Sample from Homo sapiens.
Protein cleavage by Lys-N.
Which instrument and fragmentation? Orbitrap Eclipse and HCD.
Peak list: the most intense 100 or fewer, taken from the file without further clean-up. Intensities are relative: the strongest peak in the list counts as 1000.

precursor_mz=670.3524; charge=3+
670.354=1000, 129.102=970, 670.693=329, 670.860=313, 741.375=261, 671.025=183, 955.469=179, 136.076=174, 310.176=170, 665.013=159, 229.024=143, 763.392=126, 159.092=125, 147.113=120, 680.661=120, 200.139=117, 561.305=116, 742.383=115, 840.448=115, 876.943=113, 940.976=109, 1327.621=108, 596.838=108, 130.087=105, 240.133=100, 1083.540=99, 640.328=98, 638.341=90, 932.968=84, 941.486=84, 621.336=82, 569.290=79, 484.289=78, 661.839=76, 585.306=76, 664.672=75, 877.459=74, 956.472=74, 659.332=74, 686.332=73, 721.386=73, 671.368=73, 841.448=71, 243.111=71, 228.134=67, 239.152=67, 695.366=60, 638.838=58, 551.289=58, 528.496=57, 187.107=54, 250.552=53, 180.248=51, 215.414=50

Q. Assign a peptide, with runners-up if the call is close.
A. KQNIAKGWQDVTATSAYK [0.99]

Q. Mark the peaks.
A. 129.102: y_1-H2O; 130.087: y_1-NH3; 136.076: Y immonium; 147.113: y_1; 159.092: W immonium; 200.139: internal AK; 228.134: internal NI; 239.152: b_2-H2O; 240.133: b_2-NH3; 243.111: internal QN; 310.176: y_2; 484.289: b_4; 551.289: y_5-H2O; 569.290: y_5; 585.306: b_10^2; 640.328: y_6; 664.672: prec-NH3^3; 670.354: prec^3; 670.693: prec^3+i; 671.025: prec^3+2i; 741.375: y_7; 742.383: y_7+i; 763.392: y_14^2; 840.448: y_8; 841.448: y_8+i; 876.943: y_16^2; 940.976: y_17^2; 955.469: y_9; 956.472: y_9+i; 1083.540: y_10

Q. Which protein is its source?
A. Tumor protein D52 (TPD52, P55327), residues 120 to 137.

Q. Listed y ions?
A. y1, y2, y5, y6, y7, y8, y9, y10, y14, y16 and y17.